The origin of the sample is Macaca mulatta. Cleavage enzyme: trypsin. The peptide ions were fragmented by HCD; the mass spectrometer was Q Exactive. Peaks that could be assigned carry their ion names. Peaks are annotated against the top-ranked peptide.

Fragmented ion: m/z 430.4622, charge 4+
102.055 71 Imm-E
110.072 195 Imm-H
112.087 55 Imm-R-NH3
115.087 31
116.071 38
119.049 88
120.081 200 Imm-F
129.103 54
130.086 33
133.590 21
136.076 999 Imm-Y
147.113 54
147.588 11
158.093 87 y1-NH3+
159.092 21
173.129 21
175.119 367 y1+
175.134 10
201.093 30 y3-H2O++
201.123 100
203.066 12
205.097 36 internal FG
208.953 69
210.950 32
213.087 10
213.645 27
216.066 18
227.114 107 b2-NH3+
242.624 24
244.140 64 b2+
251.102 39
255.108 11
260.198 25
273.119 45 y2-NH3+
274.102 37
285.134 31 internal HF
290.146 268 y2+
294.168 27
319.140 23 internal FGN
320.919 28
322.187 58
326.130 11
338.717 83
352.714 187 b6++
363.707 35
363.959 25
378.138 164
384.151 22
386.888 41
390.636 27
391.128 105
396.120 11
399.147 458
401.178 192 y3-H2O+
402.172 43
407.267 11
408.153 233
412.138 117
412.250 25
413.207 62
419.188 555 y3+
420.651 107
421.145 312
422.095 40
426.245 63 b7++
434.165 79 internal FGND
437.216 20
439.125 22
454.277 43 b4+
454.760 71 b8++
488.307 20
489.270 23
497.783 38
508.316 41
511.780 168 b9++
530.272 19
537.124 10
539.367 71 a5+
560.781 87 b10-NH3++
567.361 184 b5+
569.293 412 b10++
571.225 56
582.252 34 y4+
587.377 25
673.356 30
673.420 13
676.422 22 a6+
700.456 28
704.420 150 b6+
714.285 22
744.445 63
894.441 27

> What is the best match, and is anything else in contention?
#1 SRPLIHFGNDYEDR: 99%

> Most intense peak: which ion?
mz=136.076; ion=Imm-Y; description=the immonium ion of tyrosine

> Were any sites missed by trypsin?
None present.